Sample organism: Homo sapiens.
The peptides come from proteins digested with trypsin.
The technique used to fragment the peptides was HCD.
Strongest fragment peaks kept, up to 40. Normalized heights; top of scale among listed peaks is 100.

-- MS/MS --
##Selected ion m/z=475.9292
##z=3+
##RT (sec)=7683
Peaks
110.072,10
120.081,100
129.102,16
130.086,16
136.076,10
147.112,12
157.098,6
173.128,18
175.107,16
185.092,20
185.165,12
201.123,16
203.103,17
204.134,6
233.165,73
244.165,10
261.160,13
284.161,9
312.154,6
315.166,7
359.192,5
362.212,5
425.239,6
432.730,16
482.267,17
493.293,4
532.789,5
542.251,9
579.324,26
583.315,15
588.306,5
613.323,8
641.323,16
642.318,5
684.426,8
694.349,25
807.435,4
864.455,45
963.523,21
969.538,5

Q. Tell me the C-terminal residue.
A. That is lysine (K).

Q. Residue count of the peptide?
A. Length: 12 residues.

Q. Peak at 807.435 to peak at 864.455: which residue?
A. Spacing 57.020 -> glycine (G), residue mass 57.021.

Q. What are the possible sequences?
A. FITTVGIDFREK
Est. probability: 99%
Could also be: none

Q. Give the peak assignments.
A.
120.08	imm F
233.17	a2
864.46	y7
579.32	y4
694.35	y5
963.52	y8
185.09	int TT-H2O
173.13	int TV-CO
482.27	y8^2
203.10	int TT
432.73	y7^2
130.09	y1-NH3
201.12	int TV
129.10	y1-H2O
175.11	int TT-CO
583.32	y10^2
261.16	b2
147.11	y1
157.10	int VG
532.79	y9^2
359.19	int TTVG
807.44	y6